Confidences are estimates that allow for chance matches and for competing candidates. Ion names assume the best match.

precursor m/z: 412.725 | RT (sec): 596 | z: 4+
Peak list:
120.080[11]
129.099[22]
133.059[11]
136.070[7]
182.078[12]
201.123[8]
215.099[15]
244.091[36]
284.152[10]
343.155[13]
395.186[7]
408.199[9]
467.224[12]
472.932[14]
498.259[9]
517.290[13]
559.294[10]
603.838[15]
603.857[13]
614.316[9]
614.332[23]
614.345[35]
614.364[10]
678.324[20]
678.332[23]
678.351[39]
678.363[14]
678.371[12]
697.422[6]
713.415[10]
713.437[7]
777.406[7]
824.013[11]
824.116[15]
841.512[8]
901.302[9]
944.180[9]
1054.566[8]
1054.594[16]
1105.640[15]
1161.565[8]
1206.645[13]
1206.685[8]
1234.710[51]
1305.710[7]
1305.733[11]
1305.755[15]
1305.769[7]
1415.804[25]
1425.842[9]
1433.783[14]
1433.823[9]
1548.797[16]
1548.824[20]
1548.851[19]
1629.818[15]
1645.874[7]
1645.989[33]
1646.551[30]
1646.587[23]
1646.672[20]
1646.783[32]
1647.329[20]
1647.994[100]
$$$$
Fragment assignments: y_5 (678.351), y_6 +V (777.406), y_9 +TVK (1105.640), y_10 +T (1206.685), y_10++ (603.838), y_11 +V (1305.733), y_12 +Q (1433.783), y_13 +D (1548.824), b_2 +VD (215.099), b_3 +Q (343.155), y_4-CH4SO (517.290), y_5-CH4SO (614.345), y_6-CH4SO (713.415), y_7-CH4SO (841.512), y_12-H2O (1415.804)
Proposed peptide: VDQVTTVKVPMM[+15.9949]KR
Assignment confidence: 0.65
Other candidates: VDQVTTVKVPM[+15.9949]MKR - 0.35
Protein match: Alpha-1-antitrypsin (SERPINA1, P01009)
Precursor neutral mass: 1646.871 Da

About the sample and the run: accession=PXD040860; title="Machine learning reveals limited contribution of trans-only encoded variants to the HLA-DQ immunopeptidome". Organism(s): Homo sapiens. Recorded for this sample: run type: fraction series; strain: IHW09060; material: HLA-homozygous B lymphoblastoid cells; medium: RPMI with 15% fetal bovine serum and sodium pyruvate; extract: HLA-DQ-bound peptides (SPVL3 antibody affinity eluate); fraction: RP-HPLC fraction 19. No protease digestion was performed before the peptides were measured. The instrument in this experiment was TripleTOF 5600.